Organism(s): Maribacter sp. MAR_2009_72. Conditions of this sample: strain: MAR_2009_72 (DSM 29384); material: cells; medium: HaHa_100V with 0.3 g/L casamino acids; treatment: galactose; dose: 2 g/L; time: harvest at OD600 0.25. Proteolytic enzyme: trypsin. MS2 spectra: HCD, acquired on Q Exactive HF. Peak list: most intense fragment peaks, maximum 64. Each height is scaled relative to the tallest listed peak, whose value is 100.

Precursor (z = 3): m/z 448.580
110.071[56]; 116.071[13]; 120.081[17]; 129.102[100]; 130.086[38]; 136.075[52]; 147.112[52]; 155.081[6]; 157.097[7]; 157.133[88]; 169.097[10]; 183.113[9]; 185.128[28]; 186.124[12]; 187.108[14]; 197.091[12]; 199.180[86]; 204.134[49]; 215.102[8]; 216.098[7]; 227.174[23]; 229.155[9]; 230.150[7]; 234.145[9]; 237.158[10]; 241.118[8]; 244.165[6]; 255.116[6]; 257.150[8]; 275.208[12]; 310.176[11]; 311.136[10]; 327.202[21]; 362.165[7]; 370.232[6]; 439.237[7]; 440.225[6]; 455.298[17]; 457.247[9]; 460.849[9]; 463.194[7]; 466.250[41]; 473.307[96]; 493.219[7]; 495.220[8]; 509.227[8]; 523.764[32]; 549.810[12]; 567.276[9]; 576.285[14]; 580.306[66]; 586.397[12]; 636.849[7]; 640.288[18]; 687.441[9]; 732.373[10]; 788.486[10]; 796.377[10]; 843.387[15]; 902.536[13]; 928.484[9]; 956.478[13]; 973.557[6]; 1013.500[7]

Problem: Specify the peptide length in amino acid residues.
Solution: It contains 12 residues.

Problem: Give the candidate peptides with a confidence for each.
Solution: ALIDNRNETIGK
How sure: near certain, 99%
Competing matches: nothing close

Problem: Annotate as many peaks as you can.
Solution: [(147.11, "y1"), (204.13, "y2"), (466.25, "y8^2"), (523.76, "y9^2"), (580.31, "y10^2"), (636.85, "y11^2"), (185.13, "b2"), (129.10, "y1-18"), (130.09, "y1-17"), (186.12, "y2-18"), (187.11, "y2-17"), (457.25, "y8-18^2"), (157.13, "a2")]

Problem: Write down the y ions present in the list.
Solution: y1, y2, y8, y9, y10 and y11.

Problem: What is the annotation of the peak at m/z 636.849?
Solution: m/z 636.849 = y11^2; the last 11 residues (LIDNRNETIGK), charge 2+.

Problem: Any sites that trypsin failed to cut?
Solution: 1 missed: after R6.

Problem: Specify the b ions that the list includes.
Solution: b2.